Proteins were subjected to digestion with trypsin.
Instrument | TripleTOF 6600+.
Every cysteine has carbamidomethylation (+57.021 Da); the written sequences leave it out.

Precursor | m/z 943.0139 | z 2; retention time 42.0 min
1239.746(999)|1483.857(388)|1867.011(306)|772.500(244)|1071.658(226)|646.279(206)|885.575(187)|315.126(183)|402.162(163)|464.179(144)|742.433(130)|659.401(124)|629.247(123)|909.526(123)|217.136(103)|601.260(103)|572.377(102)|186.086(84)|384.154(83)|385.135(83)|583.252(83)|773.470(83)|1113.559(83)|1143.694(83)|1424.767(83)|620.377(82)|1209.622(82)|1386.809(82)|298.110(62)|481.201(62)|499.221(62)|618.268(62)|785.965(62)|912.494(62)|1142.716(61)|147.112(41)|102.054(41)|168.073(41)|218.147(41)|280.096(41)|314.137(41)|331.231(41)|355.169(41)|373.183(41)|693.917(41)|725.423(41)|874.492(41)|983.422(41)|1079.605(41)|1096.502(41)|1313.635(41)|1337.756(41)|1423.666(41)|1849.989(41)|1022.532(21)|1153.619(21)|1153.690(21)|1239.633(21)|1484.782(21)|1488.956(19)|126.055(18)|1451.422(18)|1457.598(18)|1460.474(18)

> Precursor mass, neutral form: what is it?
Taking the proton mass 1.00728 off the m/z and then multiplying by 2 gives 1884.013 Da.

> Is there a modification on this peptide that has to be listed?
None to report.

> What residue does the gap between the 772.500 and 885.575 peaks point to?
Gap of 113.075 observed, consistent with residue mass 113.084 for leucine or isoleucine (L/I).

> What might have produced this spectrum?
  QGESPFPAWLLSGALLAK [0.99]

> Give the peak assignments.
- immonium E, 102.054
- y1, 147.112
- b2-H2O, 168.073
- b2, 186.086
- y2, 218.147
- b3, 315.126
- y3, 331.231
- b4-H2O, 384.154
- b4-NH3, 385.135
- b4, 402.162
- b5-H2O, 481.201
- b5, 499.221
- y6, 572.377
- y12^2, 620.377
- b6-NH3, 629.247
- b6, 646.279
- y7, 659.401
- y13^2, 693.917
- y14^2, 742.433
- y8, 772.500
- y15^2, 785.965
- y9, 885.575
- b9-NH3, 983.422
- y10, 1071.658
- b10-NH3, 1096.502
- y12, 1239.746
- b12, 1313.635
- y13, 1386.809
- y14, 1483.857

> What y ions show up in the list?
y1, y2, y3, y6, y7, y8, y9, y10, y12, y13, y14 and y15.